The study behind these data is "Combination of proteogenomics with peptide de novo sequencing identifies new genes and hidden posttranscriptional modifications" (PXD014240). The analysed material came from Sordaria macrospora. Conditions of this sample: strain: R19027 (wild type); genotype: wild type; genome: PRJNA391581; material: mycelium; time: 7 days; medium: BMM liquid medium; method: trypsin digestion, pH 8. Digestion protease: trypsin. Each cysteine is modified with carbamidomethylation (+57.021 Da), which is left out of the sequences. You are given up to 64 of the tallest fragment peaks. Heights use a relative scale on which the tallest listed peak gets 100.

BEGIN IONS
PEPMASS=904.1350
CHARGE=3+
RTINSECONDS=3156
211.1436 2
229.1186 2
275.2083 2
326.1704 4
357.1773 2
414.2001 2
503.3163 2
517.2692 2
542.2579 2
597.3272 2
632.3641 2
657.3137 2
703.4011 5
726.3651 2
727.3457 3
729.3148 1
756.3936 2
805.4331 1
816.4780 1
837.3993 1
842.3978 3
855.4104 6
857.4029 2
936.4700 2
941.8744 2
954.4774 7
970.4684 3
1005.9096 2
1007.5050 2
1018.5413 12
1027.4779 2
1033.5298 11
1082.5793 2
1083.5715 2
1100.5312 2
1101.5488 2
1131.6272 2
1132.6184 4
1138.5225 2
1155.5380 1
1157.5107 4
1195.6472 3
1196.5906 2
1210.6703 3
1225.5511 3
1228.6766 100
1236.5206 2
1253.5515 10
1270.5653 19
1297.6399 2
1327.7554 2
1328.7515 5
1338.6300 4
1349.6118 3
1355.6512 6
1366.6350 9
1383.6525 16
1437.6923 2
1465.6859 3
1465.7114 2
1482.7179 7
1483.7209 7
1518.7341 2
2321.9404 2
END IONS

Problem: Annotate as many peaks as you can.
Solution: 1228.6766 (y11), 1270.5653 (b12), 1383.6525 (b13), 1018.5413 (y9), 1253.5515 (b12-17), 1366.6350 (b13-17), 1483.7209 (b14 13C), 1482.7179 (b14), 1355.6512 (a13), 703.4011 (y6), 326.1704 (PID internal), 727.3457 (b7), 1465.6859 (b14-17), 970.4684 (b9), 1210.6703 (y11-18), 357.1773 (b3), 542.2579 (b5), 211.1436 (PI internal), 414.2001 (b4), 632.3641 (y5), 503.3163 (y4), 1138.5225 (b11-18), 1131.6272 (y10), 597.3272 (PIDSLA internal), 1327.7554 (y12), 229.1186 (b2), 275.2083 (y2), 816.4780 (y7)

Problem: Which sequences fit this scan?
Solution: LDQGQGQKDEGNLVPIDSLAEEVKK
Assignment confidence: 0.99

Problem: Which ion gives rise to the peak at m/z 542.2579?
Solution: That's b5 at m/z 542.2579, in other words the first 5 residues (LDQGQ), charge 1+.

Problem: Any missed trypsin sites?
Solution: The enzyme failed to cut after K8 and K24, giving a count of 2.

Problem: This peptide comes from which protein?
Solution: Histidine--tRNA ligase, mitochondrial (SMACR_05873, A0A8S8ZJA7), residues 511 to 535.